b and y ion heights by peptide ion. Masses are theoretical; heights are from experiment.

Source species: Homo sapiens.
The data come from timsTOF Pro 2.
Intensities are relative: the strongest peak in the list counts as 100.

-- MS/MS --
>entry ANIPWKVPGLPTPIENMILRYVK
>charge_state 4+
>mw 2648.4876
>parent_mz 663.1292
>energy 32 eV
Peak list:
246.181 87% "y2",
299.171 67% "b3",
710.398 27% "b6",
791.514 49% "y6",
809.467 46% "b7",
921.021 100% "y16++",
963.541 38% "b9"

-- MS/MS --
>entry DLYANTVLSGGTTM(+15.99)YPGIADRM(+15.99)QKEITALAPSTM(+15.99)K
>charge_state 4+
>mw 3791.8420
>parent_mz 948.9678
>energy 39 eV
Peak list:
392.182 100% "b3",
463.219 62% "b4",
577.262 54% "b5",
579.281 46% "y5",
650.318 26% "y6",
678.309 43% "b6",
763.402 56% "y7",
777.378 29% "b7",
834.439 68% "y8",
868.955 39% "y15++",
890.462 45% "b8",
935.487 65% "y9",
961.987 66% "y17++",
977.494 67% "b9",
1034.515 48% "b10",
1048.571 5% "y10",
1095.567 32% "y20++",
1440.667 29% "b14",
1452.201 40% "y27++",
1558.277 52% "y29++"

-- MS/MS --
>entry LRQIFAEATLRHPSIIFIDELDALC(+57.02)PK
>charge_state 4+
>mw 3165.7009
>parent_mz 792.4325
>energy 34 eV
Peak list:
703.344 100% "y6",
718.910 90% "b12++",
816.428 60% "y7",
817.429 81% "y14++",
945.471 28% "y8",
997.570 85% "b17++",
1060.498 45% "y9",
1155.120 71% "y20++"

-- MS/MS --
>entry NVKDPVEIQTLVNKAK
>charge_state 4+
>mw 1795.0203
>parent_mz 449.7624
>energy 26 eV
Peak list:
336.724 83% "y6++",
342.214 53% "b3",
387.248 59% "y7++",
391.706 65% "b7++",
448.248 75% "b8++",
457.241 64% "b4",
460.288 100% "y4",
507.819 49% "y9++",
554.293 93% "b5",
559.356 57% "y5",
572.340 36% "y10++",
619.343 32% "b11++",
653.362 86% "b6",
672.440 62% "y6",
773.488 60% "y7",
782.404 47% "b7",
895.488 52% "b8",
901.547 69% "y8",
1336.747 6% "b12"

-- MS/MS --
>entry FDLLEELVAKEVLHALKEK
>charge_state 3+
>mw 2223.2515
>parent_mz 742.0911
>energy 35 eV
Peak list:
363.219 52% "y6++",
376.187 42% "b3",
404.250 50% "y3",
419.761 53% "y7++",
489.271 41% "b4",
517.334 32% "y4",
588.372 63% "y5",
597.864 57% "y10++",
618.313 24% "b5",
633.382 9% "y11++",
644.345 29% "b11++",
682.917 59% "y12++",
725.430 56% "y6",
739.459 31% "y13++",
747.356 62% "b6",
803.980 31% "y14++",
818.951 31% "b14++",
838.515 42% "y7",
854.469 39% "b15++",
860.440 34% "b7",
868.501 86% "y15++",
925.043 100% "y16++",
937.583 45% "y8",
959.508 40% "b8",
981.585 42% "y17++",
1030.546 27% "b9",
1039.099 45% "y18++",
1039.580 36% "b18++",
1066.625 24% "y9",
1194.720 19% "y10",
1265.758 36% "y11",
1364.826 26% "y12",
1386.751 28% "b12"

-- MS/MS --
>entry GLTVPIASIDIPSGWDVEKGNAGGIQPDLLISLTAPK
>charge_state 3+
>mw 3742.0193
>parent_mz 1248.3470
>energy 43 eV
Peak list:
272.160 70% "b3",
371.229 78% "b4",
616.366 47% "y6",
652.403 65% "b7",
852.519 55% "b9",
882.996 93% "y18++",
1061.099 65% "y21++",
1080.630 59% "b11",
1168.100 100% "b24++",
1288.671 90% "b26++",
1295.757 35% "y12",
1332.206 32% "y26++",
1502.803 39% "y29++"

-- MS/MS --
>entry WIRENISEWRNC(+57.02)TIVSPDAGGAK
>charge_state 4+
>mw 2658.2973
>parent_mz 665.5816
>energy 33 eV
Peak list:
308.158 49% "y7++",
332.193 25% "y4",
351.674 28% "y8++",
403.230 23% "y5",
406.724 26% "b6++",
450.240 31% "b7++",
456.272 33% "b3",
514.762 32% "b8++",
518.257 27% "y6",
585.314 6% "b4",
607.801 16% "b9++",
615.310 100% "y7",
685.852 31% "b10++",
699.357 57% "b5",
702.342 95% "y8",
742.873 29% "b11++",
801.410 39% "y9",
812.441 22% "b6",
822.889 38% "b12++",
873.412 60% "b13++",
880.923 29% "y16++",
914.494 38% "y10",
924.439 33% "y17++",
929.954 45% "b14++",
979.489 18% "b15++",
980.981 26% "y18++",
1015.542 22% "y11",
1023.005 29% "b16++",
1028.516 9% "b8",
1214.595 11% "b9"

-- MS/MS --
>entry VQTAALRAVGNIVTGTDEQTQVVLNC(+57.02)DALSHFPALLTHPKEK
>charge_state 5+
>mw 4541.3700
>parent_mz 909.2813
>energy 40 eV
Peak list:
228.134 22% "b2",
329.182 26% "b3",
400.219 33% "b4",
484.288 30% "b10++",
501.303 24% "y4",
541.309 52% "b11++",
584.340 19% "b6",
597.851 100% "b12++",
638.362 17% "y5",
647.385 22% "b13++",
697.909 30% "b14++",
709.401 34% "y12++",
739.410 22% "y6",
752.917 31% "y13++",
776.944 45% "b16++",
811.478 34% "b8",
844.978 30% "y15++",
898.979 58% "b18++",
902.491 41% "y16++",
910.547 14% "b9",
967.568 32% "b10",
982.507 21% "y17++",
1039.528 20% "y18++",
1077.561 8% "b21++",
1081.611 11% "b11",
1096.070 70% "y19++",
1133.668 16% "y10",
1145.604 24% "y20++",
1194.695 7% "b12",
1195.138 19% "y21++",
1293.764 16% "b13",
1309.692 28% "y23++",
1373.721 19% "y24++",
1574.790 20% "y28++",
1625.314 23% "y29++"

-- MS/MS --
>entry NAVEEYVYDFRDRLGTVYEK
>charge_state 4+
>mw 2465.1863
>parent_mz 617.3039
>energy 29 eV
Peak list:
285.156 100% "b3",
639.335 89% "y5",
831.418 41% "y13++",
1027.005 82% "y16++",
1091.526 69% "y17++"

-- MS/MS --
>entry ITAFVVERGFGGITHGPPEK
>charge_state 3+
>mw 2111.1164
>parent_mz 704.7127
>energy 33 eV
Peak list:
276.155 44% "y2",
286.176 54% "b3",
332.674 58% "y6++",
383.198 56% "y7++",
433.245 24% "b4",
470.261 28% "y4",
496.762 63% "y10++",
527.282 45% "y5",
532.313 47% "b5",
570.296 42% "y11++",
631.381 48% "b6",
664.341 70% "y6",
674.375 35% "b13++",
676.857 59% "y13++",
741.378 40% "y14++",
765.389 45% "y7",
790.913 100% "y15++",
793.428 48% "b15++",
821.939 51% "b16++",
840.447 56% "y16++",
870.465 40% "b17++",
878.473 85% "y8",
913.981 68% "y17++",
949.500 99% "y18++",
983.513 72% "b19++",
992.516 30% "y10",
1000.023 86% "y19++",
1196.606 24% "y12",
1234.658 36% "b12"